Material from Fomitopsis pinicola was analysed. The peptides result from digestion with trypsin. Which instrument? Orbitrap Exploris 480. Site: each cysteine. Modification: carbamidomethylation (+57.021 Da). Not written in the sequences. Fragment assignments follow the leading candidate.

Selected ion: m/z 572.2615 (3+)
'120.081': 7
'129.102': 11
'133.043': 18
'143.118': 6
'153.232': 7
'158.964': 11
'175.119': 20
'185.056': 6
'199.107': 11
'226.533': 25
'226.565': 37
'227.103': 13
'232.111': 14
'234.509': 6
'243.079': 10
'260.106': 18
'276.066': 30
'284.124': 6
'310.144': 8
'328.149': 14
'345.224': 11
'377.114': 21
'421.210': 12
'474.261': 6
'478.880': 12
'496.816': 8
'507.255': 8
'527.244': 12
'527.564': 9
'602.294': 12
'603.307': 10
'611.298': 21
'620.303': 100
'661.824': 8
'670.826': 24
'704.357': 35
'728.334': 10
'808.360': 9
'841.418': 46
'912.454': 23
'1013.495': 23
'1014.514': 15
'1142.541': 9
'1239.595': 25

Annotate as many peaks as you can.
620.303 y11^2, 841.418 y7, 704.357 y6, 276.066 int. CD, 1239.595 y11, 670.826 y12^2, 912.454 y8, 1013.495 y9, 611.298 y11-H2O^2, 377.114 int. CDT, 175.119 y1, 133.043 immonium C(cam), 260.106 b2, 328.149 int. TPE, 232.111 a2, 227.103 int. PE, 421.210 y7^2, 199.107 int. TP, 345.224 y3, 728.334 y13^2, 603.307 y5, 1142.541 y10, 808.360 y14^2, 507.255 y9^2, 661.824 y12-H2O^2, 474.261 y4

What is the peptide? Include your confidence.
VCDTPETAHTEEGIR
Reliability: very high, 99%

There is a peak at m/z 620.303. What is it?
That's y11^2 at m/z 620.303, in other words the last 11 residues (PETAHTEEGIR), charge 2+.

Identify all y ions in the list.
y1, y3, y4, y5, y6, y7, y8, y9, y10, y11, y12, y13 and y14.

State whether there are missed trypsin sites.
No missed sites.

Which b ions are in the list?
b2.